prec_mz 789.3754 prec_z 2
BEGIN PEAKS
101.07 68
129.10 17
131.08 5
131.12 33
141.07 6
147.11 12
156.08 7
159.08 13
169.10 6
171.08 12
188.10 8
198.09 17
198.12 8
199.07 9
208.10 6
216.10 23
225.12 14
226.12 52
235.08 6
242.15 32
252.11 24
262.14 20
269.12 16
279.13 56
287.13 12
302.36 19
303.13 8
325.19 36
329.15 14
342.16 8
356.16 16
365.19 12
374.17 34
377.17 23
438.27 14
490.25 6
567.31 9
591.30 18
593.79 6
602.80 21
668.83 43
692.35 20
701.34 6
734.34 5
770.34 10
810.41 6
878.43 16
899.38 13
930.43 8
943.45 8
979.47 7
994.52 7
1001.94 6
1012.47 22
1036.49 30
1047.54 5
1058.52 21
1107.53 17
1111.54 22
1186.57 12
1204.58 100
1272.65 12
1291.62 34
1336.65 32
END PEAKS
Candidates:
* ASQSPAGTWTTIDDK (near certain)
Modifications: none
Chemical formula: C67H104N18O26
Monoisotopic mass: 1576.7369 Da
Error: -0.4 ppm
Matched intensity: 50%
Bond coverage: 13 of 14
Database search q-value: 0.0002
Measured neutral mass: 1576.736 Da
Matched peaks: [(1204.58, "y11"), (101.07, "immonium Q"), (226.12, "PAG internal"), (1291.62, "y12"), (374.17, "b4"), (1036.49, "y9"), (377.17, "y3"), (602.80, "y11^2"), (692.35, "y6"), (262.14, "y2"), (591.30, "y5"), (129.10, "y1-H2O"), (1107.53, "y10"), (269.12, "b3-H2O"), (878.43, "y7"), (356.16, "b4-H2O"), (159.08, "b2"), (287.13, "b3"), (1186.57, "y11-H2O"), (147.11, "y1"), (303.13, "SQS internal"), (979.47, "y8"), (701.34, "y13-H2O^2"), (490.25, "y4"), (593.79, "y11-H2O^2"), (141.07, "b2-H2O"), (131.08, "a2")]

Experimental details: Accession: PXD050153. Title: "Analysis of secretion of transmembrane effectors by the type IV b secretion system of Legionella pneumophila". Organism: Legionella pneumophila. Enzyme used for proteolysis: trypsin. Precursors were fragmented using HCD; instrument: Q Exactive.